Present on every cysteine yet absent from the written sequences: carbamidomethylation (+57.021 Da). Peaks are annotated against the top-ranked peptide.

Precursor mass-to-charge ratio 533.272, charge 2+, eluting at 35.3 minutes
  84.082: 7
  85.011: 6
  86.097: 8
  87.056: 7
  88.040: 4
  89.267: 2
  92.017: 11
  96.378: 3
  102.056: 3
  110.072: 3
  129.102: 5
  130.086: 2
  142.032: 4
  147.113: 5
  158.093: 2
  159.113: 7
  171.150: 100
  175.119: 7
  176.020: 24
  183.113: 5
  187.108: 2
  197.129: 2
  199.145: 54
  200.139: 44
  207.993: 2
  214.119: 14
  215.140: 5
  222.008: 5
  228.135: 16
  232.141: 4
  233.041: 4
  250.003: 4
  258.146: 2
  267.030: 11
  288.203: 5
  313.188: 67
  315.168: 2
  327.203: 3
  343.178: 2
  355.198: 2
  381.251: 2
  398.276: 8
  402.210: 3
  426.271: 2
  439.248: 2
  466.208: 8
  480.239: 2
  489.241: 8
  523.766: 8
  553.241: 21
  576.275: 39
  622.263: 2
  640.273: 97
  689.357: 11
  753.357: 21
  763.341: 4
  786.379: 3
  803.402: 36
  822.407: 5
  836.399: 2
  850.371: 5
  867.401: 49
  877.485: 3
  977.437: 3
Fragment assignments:
175.12  y1
232.14  y2
466.21  y4
553.24  y5
640.27  y6
753.36  y7
867.40  y8
199.15  b2
313.19  b3
426.27  b4
158.09  y1-NH3
402.21  y4-CH4SO
489.24  y5-CH4SO
576.28  y6-CH4SO
622.26  y6-H2O
689.36  y7-CH4SO
803.40  y8-CH4SO
850.37  y8-NH3
171.15  a2
398.28  a4
200.14  int. NI-CO
214.12  int. VN
228.14  int. NI
315.17  int. NIS
327.20  int. VNI
86.10  immonium L/I
87.06  immonium N
Shortlist:
1. VVNISSSM[Oxidation]GR 99%
Modifications: oxidation on M8
Molecular formula: C42H76N14O16S
Calculated monoisotopic mass: 1064.5284 Da
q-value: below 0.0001
Source protein: Retinol dehydrogenase 7 (Rdh7, O88451)
Organism: Mus musculus
Neutral mass: 1064.529 Da
Order taken from the database: S7-M8

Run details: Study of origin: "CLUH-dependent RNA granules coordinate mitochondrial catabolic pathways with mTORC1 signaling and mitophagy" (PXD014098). Sample origin: Mus musculus. Conditions of this sample: material: primary hepatocytes; genotype: liver-specific Cluh knockout. The digesting enzyme was trypsin. MS2 spectra: HCD, acquired on Q Exactive.